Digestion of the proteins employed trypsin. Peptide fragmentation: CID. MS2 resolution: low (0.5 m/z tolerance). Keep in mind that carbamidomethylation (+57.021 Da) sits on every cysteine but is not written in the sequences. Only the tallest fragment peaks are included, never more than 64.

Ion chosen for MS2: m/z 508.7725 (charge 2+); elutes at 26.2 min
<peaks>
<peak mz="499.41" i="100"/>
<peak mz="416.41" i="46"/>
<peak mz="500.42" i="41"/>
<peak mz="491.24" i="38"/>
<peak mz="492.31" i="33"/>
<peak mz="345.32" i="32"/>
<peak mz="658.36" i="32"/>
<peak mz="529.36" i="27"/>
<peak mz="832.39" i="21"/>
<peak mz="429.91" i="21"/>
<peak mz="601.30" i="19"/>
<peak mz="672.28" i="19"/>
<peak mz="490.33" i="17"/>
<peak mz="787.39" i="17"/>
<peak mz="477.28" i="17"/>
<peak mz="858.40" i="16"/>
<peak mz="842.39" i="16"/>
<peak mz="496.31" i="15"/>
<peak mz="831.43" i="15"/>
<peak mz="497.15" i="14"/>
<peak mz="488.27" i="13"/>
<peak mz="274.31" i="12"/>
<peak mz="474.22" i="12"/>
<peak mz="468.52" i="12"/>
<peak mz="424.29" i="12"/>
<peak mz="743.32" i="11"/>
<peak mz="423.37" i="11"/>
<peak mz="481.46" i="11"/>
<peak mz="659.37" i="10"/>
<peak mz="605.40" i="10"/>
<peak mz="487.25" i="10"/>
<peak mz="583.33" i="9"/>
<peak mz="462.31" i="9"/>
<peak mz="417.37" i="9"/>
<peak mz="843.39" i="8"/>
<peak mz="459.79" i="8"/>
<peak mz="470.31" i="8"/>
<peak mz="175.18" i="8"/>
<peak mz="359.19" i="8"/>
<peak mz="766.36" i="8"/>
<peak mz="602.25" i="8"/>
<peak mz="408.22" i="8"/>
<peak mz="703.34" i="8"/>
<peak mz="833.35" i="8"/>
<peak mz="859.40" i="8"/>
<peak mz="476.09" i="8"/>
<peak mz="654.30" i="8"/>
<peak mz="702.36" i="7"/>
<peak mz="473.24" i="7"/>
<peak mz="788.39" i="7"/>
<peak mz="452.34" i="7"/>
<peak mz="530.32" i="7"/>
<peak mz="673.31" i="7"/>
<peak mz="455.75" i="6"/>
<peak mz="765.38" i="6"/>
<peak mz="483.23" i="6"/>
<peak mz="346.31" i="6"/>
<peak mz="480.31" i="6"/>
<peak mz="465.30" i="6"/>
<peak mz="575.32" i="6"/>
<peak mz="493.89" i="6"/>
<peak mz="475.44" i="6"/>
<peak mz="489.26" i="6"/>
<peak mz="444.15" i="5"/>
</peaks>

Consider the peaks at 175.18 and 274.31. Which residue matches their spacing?
The spacing of 99.13 matches valine (V), whose residue mass is 99.07.

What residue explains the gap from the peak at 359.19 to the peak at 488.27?
The spacing of 129.08 matches glutamate (E), whose residue mass is 129.04.

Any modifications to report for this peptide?
No, none.

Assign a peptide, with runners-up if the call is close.
ASAEELAAVR
Match confidence: high

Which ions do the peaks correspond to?
175.18 y1
274.31 y2
345.32 y3
416.41 y4
529.36 y5
658.36 y6
787.39 y7
858.40 y8
429.91 y8 2+
473.24 y9 2+
359.19 b4
488.27 b5
601.30 b6
672.28 b7
743.32 b8
842.39 b9
470.31 b5-H2O
583.33 b6-H2O
654.30 b7-H2O
499.41 precursor-H2O 2+
417.37 y4 iso1
489.26 b5 iso1
530.32 y5 iso1
602.25 b6 iso1
659.37 y6 iso1
673.31 b7 iso1
788.39 y7 iso1
843.39 b9 iso1
859.40 y8 iso1

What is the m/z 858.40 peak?
m/z 858.40 is identified as y8, representing the last 8 residues (AEELAAVR), charge 1+.

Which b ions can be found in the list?
b4, b5, b6, b7, b8 and b9.

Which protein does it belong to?
Uncharacterized protein (CHLRE_03g161550v5, A8IFZ1), residues 674 to 683.